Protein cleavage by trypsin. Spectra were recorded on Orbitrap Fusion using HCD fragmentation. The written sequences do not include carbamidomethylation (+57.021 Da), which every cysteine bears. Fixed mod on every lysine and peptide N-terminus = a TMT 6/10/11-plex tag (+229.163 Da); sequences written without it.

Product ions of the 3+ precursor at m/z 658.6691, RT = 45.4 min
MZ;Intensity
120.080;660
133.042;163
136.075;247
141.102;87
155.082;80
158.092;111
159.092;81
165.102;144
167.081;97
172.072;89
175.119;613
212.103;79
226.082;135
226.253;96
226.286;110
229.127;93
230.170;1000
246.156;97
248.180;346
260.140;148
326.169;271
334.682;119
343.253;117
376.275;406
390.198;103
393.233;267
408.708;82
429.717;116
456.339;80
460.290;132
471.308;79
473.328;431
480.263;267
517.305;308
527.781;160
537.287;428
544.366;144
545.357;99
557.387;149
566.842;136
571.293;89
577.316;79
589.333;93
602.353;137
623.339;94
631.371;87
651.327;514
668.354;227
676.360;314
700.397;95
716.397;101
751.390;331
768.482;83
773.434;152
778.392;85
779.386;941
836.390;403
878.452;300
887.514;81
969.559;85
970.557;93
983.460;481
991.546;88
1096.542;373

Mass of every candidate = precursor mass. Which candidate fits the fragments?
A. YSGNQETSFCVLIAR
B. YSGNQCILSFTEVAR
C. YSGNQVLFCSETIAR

Option: C; peptide: YSGNQVLFCSETIAR. Matched fragment ions of the b and y series: 7 for A, 7 for B and 15 for C.

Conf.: 0.99
Peaks accounted for: 120.08 is F immonium, 133.04 is C(cam) immonium, 136.08 is Y immonium, 158.09 is y1-NH3+, 172.07 is int GN, 175.12 is y1+, 229.13 is y2-NH3+, 230.17 is tag ion, 246.16 is y2+, 393.23 is b1+, 460.29 is y4+, 480.26 is b2+, 537.29 is b3+, 589.33 is y5+, 651.33 is b4+, 676.36 is y6+, 751.39 is a5+, 779.39 is b5+, 836.39 is y7+, 878.45 is b6+, 983.46 is y8+, 991.55 is b7+, 1096.54 is y9+